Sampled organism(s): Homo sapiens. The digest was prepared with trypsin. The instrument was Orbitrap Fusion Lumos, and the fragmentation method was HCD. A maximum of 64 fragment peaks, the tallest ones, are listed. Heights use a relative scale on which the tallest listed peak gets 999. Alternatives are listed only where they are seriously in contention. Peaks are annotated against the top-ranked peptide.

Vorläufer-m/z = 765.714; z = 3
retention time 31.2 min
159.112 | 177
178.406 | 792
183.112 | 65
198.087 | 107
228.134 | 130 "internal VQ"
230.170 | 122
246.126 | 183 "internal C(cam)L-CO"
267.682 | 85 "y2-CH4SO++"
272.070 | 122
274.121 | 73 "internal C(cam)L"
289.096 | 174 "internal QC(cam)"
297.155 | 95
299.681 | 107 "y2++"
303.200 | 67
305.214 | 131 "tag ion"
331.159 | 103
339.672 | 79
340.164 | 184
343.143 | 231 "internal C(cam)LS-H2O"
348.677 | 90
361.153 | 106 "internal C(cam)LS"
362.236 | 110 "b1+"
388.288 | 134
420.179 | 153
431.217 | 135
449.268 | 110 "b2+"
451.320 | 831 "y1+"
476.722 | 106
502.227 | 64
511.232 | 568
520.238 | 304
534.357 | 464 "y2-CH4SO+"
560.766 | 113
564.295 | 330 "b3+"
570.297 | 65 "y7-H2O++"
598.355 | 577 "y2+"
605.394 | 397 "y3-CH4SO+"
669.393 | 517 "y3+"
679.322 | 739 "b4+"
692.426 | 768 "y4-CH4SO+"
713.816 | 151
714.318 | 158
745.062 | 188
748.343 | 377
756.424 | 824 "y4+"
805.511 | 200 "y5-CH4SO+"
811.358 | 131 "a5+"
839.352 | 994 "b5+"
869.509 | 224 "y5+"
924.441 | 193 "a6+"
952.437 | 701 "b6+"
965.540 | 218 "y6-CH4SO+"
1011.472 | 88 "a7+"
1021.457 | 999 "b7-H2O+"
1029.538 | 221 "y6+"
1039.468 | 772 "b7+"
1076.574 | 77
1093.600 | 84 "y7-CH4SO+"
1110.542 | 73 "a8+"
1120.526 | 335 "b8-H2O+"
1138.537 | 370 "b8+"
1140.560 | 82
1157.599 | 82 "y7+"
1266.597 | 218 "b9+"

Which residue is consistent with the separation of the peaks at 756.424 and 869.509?
The gap amounts to 113.085; the matching residue is leucine or isoleucine (L/I) at residue mass 113.084.

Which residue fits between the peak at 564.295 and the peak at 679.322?
Gap 115.027: aspartate (D), residue mass 115.027.

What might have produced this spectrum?
(tmtpro)-GSDDC(cam)LSVQC(cam)LSAM(ox)K(tmtpro) (confident)

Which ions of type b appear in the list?
b1, b2, b3, b4, b5, b6, b7, b8 and b9.

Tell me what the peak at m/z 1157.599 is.
The signal at m/z 1157.599 is annotated y7+: the last 7 residues (QCLSAMK), charge 1+.

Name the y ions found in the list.
y1, y2, y3, y4, y5, y6 and y7.

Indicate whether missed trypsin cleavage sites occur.
None were missed.